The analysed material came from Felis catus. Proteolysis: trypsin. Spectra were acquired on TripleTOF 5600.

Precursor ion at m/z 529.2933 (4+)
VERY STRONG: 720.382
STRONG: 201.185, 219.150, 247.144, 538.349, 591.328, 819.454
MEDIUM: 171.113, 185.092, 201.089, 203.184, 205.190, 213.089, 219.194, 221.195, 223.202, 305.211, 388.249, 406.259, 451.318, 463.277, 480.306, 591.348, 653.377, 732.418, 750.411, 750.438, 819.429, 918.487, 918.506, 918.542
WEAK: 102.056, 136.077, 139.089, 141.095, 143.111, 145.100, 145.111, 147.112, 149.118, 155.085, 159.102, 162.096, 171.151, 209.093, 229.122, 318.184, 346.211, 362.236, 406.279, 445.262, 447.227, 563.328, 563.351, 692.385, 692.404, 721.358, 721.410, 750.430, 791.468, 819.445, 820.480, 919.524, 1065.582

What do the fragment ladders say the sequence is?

Neutral precursor mass: 2113.144 Da, from m/z 529.2933 at charge 4+.

y series, read from the C-terminus, starting from water plus a proton (19.018):
y1 451.318: +432.300 = K(+304.21)
y2 538.349: +87.031 = S
y3 653.377: +115.028 = D
y4 750.430: +97.053 = P
Difference between MH+ and the last y ion: 1363.72 = residues not identified by this step

b series from the N-terminal end, starting value H+ (1.007):
b1 406.259: +405.252 = T with the terminal +304.21
b2 463.277: +57.018 = G
b3 591.348: +128.071 = Q
b4 720.382: +129.034 = E
b5 819.454: +99.072 = V
b6 918.506: +99.052 = V
b7 1065.582: +147.076 = F

Between the cleavages of b 1065.582 and y 750.430, by the precursor mass: 299.15 = maybe L/I + W; order not shown

Sequence with mass gaps: [iTRAQ8plex]-TGQEVVF<gap 299.15>PDSK[iTRAQ8plex].

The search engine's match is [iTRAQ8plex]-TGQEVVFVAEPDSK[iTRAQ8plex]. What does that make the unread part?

Gap 299.15 -> VAE (299.148)
The whole peptide comes to 2113.152 Da, against 2113.144 measured.

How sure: 0.99
Identified fragments: 451.318 [y1+] | 538.349 [y2+] | 653.377 [y3+] | 750.430 [y4+] | 406.259 [b1+] | 463.277 [b2+] | 591.348 [b3+] | 720.382 [b4+] | 819.454 [b5+] | 918.506 [b6+] | 1065.582 [b7+] | 318.184 [y3-H2O++] | 732.418 [y4-H2O+] | 563.351 [a3+] | 692.385 [a4+] | 346.211 [internal VVF] | 447.227 [internal FVAE] | 102.056 [Imm-E] | 305.211 [whole tag]